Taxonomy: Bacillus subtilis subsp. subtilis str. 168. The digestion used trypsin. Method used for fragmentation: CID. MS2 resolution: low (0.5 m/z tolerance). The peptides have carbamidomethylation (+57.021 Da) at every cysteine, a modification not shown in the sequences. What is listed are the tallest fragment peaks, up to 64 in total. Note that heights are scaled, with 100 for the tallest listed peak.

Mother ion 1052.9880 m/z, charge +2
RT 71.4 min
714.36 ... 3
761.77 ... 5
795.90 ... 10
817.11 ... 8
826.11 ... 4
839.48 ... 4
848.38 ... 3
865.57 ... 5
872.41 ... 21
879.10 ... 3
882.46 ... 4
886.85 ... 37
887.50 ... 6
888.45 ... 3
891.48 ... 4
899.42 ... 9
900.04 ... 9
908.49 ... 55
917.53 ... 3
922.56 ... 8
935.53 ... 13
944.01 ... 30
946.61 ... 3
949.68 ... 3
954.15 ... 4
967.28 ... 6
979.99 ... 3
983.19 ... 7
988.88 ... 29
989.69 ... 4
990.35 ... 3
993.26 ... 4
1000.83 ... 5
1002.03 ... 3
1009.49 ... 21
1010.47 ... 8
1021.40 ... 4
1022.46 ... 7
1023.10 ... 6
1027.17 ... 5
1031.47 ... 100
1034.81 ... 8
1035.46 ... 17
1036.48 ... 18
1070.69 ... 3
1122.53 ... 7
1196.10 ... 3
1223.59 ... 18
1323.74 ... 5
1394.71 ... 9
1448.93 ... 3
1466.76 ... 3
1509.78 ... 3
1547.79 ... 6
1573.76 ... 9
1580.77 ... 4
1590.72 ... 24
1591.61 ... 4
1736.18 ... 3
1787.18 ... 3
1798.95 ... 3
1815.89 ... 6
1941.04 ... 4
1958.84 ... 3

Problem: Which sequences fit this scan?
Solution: AFAPQPVK(carb)TSYGTYEDCK (90%)

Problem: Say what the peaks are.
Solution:
y15^2	908.49
y16^2	944.01
y13	1590.72
y7	872.41
y10	1223.59
y8	1035.46
y13^2	795.90
y13-NH3	1573.76
y11	1394.71
y15-H2O^2	899.42
y9	1122.53
y15	1815.89
b8-NH3	865.57
b17-H2O	1941.04
y13 isotope	1591.61
b8	882.46
b10	1070.69
y5	714.36
b17	1958.84

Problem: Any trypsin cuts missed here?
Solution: None present.

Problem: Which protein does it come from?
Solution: L-lactate dehydrogenase (ldh, P13714), residues 55 to 72.